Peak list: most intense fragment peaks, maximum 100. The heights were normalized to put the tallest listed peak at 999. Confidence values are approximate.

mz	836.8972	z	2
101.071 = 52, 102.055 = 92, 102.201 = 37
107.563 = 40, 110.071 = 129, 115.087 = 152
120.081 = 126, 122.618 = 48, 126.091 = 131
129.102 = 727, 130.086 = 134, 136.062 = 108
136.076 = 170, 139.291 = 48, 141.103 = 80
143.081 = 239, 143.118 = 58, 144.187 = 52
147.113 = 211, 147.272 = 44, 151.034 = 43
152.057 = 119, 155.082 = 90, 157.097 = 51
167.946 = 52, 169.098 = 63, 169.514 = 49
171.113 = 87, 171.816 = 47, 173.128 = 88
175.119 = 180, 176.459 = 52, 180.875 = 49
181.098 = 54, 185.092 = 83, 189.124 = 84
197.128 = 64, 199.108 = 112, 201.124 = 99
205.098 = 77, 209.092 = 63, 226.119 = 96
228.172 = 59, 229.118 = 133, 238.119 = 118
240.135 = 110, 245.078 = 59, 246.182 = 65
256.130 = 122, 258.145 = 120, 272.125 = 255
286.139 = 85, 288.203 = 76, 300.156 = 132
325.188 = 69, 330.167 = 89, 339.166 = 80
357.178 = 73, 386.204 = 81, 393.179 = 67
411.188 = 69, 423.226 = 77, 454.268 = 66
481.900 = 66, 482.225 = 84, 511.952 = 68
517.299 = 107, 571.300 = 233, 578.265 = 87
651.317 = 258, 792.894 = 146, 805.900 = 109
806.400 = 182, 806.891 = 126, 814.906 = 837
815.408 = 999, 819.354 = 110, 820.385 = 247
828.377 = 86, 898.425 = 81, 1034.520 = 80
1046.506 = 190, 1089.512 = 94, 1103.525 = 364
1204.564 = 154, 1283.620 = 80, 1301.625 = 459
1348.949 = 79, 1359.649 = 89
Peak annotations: 101.071 Q immonium | 102.055 E immonium | 129.102 y1-H2O | 130.086 y1-NH3 | 147.113 y1 | 238.119 int. PTG-H2O | 256.130 int. PTG | 258.145 y2-H2O | 300.156 int. TPT | 330.167 int. TDI | 357.178 int. DIQ | 386.204 y3-H2O | 482.225 int. PTGPE | 517.299 y4 | 651.317 y12 2+ | 1046.506 y9 | 1103.525 y10 | 1204.564 y11 | 1283.620 y12-H2O | 1301.625 y12
Candidates, best first:
1. [+42.0106]-VETPTGPESTDIQEK: near certain, 99%
Mods: acetylation on the N-terminus
Molecular formula: C70H113N17O30
Theoretical neutral mass: 1671.7839 Da
Mass error: -2.4 ppm
Measured neutral mass: 1671.780 Da
Order not shown by the fragments: V1-T3, P7-D11, I12-E14

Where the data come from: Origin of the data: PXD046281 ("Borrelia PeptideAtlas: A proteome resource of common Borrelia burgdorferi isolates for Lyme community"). The sample material stems from Borreliella burgdorferi.